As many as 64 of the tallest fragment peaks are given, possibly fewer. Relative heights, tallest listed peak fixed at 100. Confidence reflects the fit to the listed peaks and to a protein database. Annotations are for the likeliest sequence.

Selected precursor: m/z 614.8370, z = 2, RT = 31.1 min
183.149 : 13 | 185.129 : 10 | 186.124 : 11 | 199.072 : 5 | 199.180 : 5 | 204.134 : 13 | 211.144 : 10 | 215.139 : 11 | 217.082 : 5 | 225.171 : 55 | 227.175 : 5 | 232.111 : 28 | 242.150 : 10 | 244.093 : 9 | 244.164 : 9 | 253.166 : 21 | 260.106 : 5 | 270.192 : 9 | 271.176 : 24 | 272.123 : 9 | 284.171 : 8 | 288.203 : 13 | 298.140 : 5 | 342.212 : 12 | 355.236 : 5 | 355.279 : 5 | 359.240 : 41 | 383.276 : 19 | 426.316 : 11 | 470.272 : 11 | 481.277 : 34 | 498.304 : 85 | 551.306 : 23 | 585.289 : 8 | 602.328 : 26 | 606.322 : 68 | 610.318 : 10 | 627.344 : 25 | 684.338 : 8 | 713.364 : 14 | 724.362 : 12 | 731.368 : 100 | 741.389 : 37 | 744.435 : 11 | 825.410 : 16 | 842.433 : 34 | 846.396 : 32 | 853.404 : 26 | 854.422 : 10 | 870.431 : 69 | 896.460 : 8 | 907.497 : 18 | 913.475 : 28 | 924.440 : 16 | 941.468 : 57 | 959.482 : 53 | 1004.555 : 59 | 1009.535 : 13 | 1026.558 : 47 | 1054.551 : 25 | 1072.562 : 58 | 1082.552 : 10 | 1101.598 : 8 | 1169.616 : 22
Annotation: y2 +LR = 288.203; y3 +A = 359.240; y5 +NE = 602.328; y6 +E = 731.368; y7 +D = 846.396; y8 +L = 959.482; y9 +L = 1072.562; b2 +RL = 270.192; b3 +L = 383.276; b4 +D = 498.304; b5 +E = 627.344; b6 +N = 741.389; b7 +E = 870.431; b8 +A = 941.468; b9 +L = 1054.551; y2-NH3 = 271.176; y3-NH3 = 342.212; y4-H2O = 470.272; y6-H2O = 713.364; b2-NH3 = 253.166; b4-NH3 = 481.277; b5-NH3 = 610.318; b6-NH3 = 724.362; b7-NH3 = 853.404; b8-NH3 = 924.440; a3 = 355.279; a7 = 842.433; a8 = 913.475; a9 = 1026.558; p-NH3 2+ = 606.322; int. AL = 185.129; int. LL-CO = 199.180; int. LL = 227.175; int. EN = 244.093
Best match: RLLDENEALR
Est. probability: 99%
Alternative assignments: none
Mods: none | Molecular formula: C51H89N17O18 | Theoretical neutral mass: 1227.6571 Da | Error: +1.9 ppm | Precursor neutral mass: 1227.659 Da | Order not fixed by the main ion series: none

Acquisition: The sample was taken from Leishmania mexicana MHOM/GT/2001/U1103. Conditions of this sample: strain: MHOM/GT/2001/U1103 Cas9 T7; material: flagellar skeletons (axonemes) of promastigotes; genotype: parental (Cas9 T7); extract: detergent- and salt-insoluble flagellar skeleton fraction. enzyme=trypsin. Instrument: Q Exactive (fragmentation by HCD).